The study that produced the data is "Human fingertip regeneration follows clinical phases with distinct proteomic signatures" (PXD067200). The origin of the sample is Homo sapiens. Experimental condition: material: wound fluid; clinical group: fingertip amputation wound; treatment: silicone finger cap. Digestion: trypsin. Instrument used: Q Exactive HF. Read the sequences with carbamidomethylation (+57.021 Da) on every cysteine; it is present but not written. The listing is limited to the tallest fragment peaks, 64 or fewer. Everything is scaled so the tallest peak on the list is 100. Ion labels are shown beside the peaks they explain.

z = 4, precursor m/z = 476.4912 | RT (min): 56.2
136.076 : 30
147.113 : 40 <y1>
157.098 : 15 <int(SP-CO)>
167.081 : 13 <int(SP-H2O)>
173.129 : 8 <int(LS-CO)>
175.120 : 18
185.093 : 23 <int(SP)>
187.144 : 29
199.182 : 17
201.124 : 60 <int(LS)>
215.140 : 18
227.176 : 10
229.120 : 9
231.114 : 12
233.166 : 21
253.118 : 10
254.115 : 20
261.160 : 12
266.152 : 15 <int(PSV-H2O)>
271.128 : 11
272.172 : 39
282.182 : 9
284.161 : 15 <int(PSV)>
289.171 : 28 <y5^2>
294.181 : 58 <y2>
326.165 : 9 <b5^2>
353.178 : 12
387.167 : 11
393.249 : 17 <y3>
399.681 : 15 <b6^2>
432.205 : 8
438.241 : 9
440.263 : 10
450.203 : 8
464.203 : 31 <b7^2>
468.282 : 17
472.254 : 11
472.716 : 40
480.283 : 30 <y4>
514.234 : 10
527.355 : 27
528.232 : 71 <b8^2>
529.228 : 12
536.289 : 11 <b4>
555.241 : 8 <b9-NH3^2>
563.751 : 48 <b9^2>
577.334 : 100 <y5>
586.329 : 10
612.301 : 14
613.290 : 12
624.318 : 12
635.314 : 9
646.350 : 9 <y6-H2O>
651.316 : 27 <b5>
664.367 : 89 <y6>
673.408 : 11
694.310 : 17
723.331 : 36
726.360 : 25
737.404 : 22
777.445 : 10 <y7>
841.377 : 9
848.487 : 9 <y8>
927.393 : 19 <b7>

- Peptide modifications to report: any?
  Modified: yes (oxidation on M6).

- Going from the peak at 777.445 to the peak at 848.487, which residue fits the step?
  The residue matching the gap of 71.042 is alanine (A), residue mass 71.037.

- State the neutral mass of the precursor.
  First m/z − 1.00728, then × 4: 1901.936 Da.

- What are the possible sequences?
  HRLEDM[Oxidation]EQALSPSVFK (0.99)

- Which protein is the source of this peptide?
  Plasma protease C1 inhibitor (SERPING1, P05155), residues 365 to 380.